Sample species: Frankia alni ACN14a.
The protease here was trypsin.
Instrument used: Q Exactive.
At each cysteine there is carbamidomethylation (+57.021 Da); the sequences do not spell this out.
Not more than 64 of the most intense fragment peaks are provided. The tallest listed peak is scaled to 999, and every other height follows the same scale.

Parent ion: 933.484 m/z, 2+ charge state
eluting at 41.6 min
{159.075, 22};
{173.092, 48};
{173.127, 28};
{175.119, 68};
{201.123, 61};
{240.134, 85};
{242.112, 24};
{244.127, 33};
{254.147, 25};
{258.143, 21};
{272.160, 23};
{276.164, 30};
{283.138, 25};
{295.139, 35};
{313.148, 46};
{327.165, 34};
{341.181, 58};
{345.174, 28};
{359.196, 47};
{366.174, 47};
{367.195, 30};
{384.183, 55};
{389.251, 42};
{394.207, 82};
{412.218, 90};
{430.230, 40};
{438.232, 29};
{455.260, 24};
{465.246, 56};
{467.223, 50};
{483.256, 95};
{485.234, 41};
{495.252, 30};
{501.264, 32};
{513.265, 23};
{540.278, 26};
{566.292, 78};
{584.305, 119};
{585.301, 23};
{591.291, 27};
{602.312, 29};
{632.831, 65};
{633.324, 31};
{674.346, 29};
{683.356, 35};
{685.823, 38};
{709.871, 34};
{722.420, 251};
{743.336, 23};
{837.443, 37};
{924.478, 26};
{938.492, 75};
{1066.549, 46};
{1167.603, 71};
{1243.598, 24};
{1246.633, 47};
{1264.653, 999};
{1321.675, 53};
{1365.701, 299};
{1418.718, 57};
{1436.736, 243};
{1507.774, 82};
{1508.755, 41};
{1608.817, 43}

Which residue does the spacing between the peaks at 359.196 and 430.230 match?
Difference 71.034, in line with alanine (A) (residue mass 71.037).

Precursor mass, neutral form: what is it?
It comes to 1864.953 Da, via (m/z − 1.00728) × 2.

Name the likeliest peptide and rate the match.
GTVTAATPTQTDGYILTR
Assignment confidence: very high, 99%

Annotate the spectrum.
159.075 b(2), 173.092 internal TA, 173.127 internal TV-CO, 175.119 y(1), 201.123 internal TV, 240.134 b(3)-H2O, 244.127 internal TAA, 258.143 b(3), 272.160 internal VTA, 276.164 y(2), 327.165 internal PTQ, 341.181 b(4)-H2O, 345.174 internal TAAT, 359.196 b(4), 389.251 y(3), 412.218 b(5)-H2O, 430.230 b(5), 483.256 b(6)-H2O, 501.264 b(6), 584.305 y(10)^2, 602.312 b(7), 632.831 y(11)^2, 674.346 y(12)-H2O^2, 683.356 y(12)^2, 709.871 y(13)-H2O^2, 722.420 y(6), 837.443 y(7), 924.478 precursor-H2O^2, 938.492 y(8), 1066.549 y(9), 1167.603 y(10), 1246.633 y(11)-H2O, 1264.653 y(11), 1365.701 y(12), 1418.718 y(13)-H2O, 1436.736 y(13), 1507.774 y(14), 1608.817 y(15)

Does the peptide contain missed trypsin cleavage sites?
None were missed.

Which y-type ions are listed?
y1, y2, y3, y6, y7, y8, y9, y10, y11, y12, y13, y14 and y15.

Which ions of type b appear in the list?
b2, b3, b4, b5, b6 and b7.

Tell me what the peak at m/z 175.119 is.
The peak at m/z 175.119 is assigned to y(1), which represents the last residue (R), charge 1+.